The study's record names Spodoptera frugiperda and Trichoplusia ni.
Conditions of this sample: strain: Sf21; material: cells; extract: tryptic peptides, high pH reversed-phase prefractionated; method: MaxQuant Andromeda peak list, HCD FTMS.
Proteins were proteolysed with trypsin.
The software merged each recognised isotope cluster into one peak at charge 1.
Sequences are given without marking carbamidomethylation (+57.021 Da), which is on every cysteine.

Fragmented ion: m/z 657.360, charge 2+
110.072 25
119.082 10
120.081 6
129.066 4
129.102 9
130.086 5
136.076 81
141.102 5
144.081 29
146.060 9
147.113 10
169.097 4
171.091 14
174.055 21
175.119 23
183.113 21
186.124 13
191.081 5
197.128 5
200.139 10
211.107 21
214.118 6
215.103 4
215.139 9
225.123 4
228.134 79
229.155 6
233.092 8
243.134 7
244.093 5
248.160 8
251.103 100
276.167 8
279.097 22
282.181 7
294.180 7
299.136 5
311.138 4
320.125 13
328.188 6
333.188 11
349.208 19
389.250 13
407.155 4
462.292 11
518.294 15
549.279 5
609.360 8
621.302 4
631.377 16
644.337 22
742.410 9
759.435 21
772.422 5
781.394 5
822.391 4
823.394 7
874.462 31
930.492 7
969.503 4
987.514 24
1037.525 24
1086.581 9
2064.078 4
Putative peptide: LNVGGTYFLTTK
Confidence: near certain, 99%
Formula: C61H96N14O18
Monoisotopic mass: 1312.7027 Da
Intensity explained: 35%
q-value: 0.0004
Neutral mass: 1312.705 Da
Order taken from the database: L1-N2, G5-T6
Fragment annotation: [(136.076, "Imm-Y"), (228.134, "b2"), (987.514, "y9"), (211.107, "b2-NH3"), (349.208, "y3"), (462.292, "y4"), (200.139, "a2"), (147.113, "y1"), (129.102, "y1-H2O"), (1086.581, "y10"), (609.360, "y5"), (248.160, "y2"), (930.492, "y8"), (120.081, "Imm-F"), (214.118, "int VGG"), (772.422, "y6"), (130.086, "y1-NH3"), (969.503, "y9-H2O")]